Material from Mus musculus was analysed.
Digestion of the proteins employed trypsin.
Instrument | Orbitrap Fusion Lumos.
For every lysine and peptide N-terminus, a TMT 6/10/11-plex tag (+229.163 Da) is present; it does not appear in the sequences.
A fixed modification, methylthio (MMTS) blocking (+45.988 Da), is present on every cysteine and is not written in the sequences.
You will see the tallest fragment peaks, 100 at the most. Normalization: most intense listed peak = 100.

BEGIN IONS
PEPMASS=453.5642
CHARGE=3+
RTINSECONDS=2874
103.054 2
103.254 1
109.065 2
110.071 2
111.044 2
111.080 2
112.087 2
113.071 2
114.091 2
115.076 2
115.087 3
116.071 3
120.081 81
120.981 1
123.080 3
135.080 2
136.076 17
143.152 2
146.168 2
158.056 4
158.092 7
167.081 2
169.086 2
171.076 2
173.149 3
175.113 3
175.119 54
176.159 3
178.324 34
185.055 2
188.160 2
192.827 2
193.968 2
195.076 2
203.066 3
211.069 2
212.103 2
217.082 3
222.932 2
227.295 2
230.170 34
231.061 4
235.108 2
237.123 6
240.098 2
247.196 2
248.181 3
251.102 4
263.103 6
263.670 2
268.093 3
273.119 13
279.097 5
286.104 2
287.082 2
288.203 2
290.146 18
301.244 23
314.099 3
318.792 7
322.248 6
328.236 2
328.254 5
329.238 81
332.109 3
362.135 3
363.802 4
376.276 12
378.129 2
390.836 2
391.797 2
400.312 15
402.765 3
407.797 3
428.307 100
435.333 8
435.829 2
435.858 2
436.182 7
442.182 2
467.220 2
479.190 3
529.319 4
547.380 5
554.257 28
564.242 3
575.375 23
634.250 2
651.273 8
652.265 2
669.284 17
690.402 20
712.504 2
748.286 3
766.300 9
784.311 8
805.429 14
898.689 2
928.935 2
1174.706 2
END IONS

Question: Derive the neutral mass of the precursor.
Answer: The neutral mass is 1357.671 Da, from (m/z − 1.00728) × 3.

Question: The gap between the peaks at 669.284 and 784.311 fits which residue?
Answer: Measured gap 115.027 versus residue mass 115.027: a match to aspartate (D).

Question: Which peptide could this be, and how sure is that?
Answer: VVFDDTYDR
Estimated confidence: 0.99
Alternative assignments: -

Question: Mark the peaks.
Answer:
- 175.12: y1+
- 290.15: y2+
- 554.26: y4+
- 669.28: y5+
- 784.31: y6+
- 329.24: b1+
- 428.31: b2+
- 575.38: b3+
- 690.40: b4+
- 805.43: b5+
- 158.09: y1-NH3+
- 273.12: y2-NH3+
- 436.18: y3-NH3+
- 651.27: y5-H2O+
- 766.30: y6-H2O+
- 301.24: a1+
- 400.31: a2+
- 547.38: a3+
- 203.07: internal-DD-CO
- 217.08: internal-DT
- 231.06: internal-DD
- 235.11: internal-FD-CO
- 251.10: internal-YD-CO
- 263.10: internal-FD
- 279.10: internal-YD
- 314.10: internal-DDT-H2O
- 332.11: internal-DDT
- 378.13: internal-FDD
- 112.09: Imm-R-NH3
- 120.08: Imm-F
- 136.08: Imm-Y
- 230.17: tag ion

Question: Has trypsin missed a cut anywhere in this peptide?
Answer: No missed cleavages.

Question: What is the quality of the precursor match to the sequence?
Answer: The calculated m/z equals 453.5645; accordingly, the error equals -0.7 ppm.

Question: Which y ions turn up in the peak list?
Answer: y1, y2, y4, y5 and y6.

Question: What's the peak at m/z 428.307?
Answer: Assignment for m/z 428.307: b2+, i.e. the first 2 residues (VV), charge 1+.